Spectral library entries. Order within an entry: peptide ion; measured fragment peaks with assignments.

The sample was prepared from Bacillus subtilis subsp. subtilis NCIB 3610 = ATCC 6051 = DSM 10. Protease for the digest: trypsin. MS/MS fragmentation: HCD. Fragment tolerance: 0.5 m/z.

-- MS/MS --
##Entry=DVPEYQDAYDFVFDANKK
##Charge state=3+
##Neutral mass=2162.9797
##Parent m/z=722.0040
M/Z;Abund [%];label
203.17;100.0;
204.07;7.9;
215.17;10.5;b2
217.15;8.2;
227.09;20.1;
231.13;61.4;y4²⁺
235.17;16.7;
251.19;15.5;
263.10;17.0;
274.14;8.4;
275.14;7.9;
279.06;11.7;
297.09;6.1;
320.06;10.1;
334.10;6.7;
361.40;9.3;
362.20;6.5;
389.07;9.3;y3
390.08;8.9;
394.13;9.1;
407.15;8.1;
411.36;7.4;y7²⁺
421.20;6.6;
460.16;16.4;y4
461.21;9.6;
478.27;39.1;y12³⁺
479.30;6.2;
485.03;8.1;y8²⁺
493.25;8.9;
518.11;12.9;
520.04;6.7;
575.27;24.8;y5
576.20;14.3;
589.30;9.2;
598.56;7.5;
607.23;43.8;
608.31;11.7;
633.11;11.3;
650.94;34.4;y16³⁺
704.25;17.8;a6 or y6-H2O
705.29;9.9;
772.95;7.3;
807.34;39.7;
808.51;8.5;
821.39;9.2;y7
822.40;6.7;
841.16;6.3;
862.82;14.6;y14²⁺
894.41;17.6;
912.13;7.3;
914.37;6.1;
927.36;6.3;y15²⁺
951.40;70.9;y8-NH3
952.47;21.1;y8-NH3 M+1
968.49;8.4;y8
975.89;27.5;y16²⁺
976.96;8.4;
982.27;14.4;
983.34;12.6;
1048.45;7.1;
1066.57;73.2;
1067.57;16.4;
1083.46;9.8;y9
1195.51;8.2;
ID confidence: secure

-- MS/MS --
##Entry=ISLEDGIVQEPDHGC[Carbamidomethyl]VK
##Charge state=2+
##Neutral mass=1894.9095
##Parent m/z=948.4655
M/Z;Abund [%];label
201.07;24.8;b2
228.28;6.7;
243.17;14.4;
246.17;7.2;y2
269.15;8.3;
286.16;16.6;a3
296.18;27.9;b3-H2O
302.16;7.9;
330.15;16.6;
355.16;8.8;
358.13;16.5;
362.25;7.6;
369.21;9.6;
385.14;6.7;
387.11;8.1;
397.18;9.2;
406.15;7.2;y3
415.16;20.6;a4
427.27;7.0;
443.23;10.8;b4
445.16;13.3;y4-H2O
454.08;6.8;
463.16;27.1;y4
468.12;9.2;
484.06;23.4;
500.14;7.4;
502.16;13.6;
511.34;7.5;
528.15;7.2;
558.19;8.6;b5
567.14;9.2;
569.23;9.9;
570.26;6.6;
584.88;6.6;y10²⁺
587.20;15.9;a6
597.21;26.1;b6-H2O
600.20;67.0;y5
601.27;14.3;y5 M+1
607.17;6.7;
615.23;26.2;b6
666.10;10.4;
670.19;6.5;
696.22;7.9;
700.34;14.9;a7
710.38;7.2;b7-H2O
714.19;7.2;
715.32;10.0;y6
728.26;10.6;b7
794.32;8.5;y7-H2O
812.28;100.0;y7
813.37;16.3;y7 M+1
848.46;7.7;y15²⁺
884.24;6.5;
923.36;24.7;y8-H2O
930.36;8.7;
941.32;27.8;y8
1051.34;10.0;
1052.31;33.2;y9-NH3
1053.36;13.4;y9-NH3 M+1
1069.43;29.4;y9
1070.43;9.7;y9 M+1
1150.56;7.4;y10-H2O
1168.58;77.6;y10
1169.57;29.4;y10 M+1
ID confidence: secure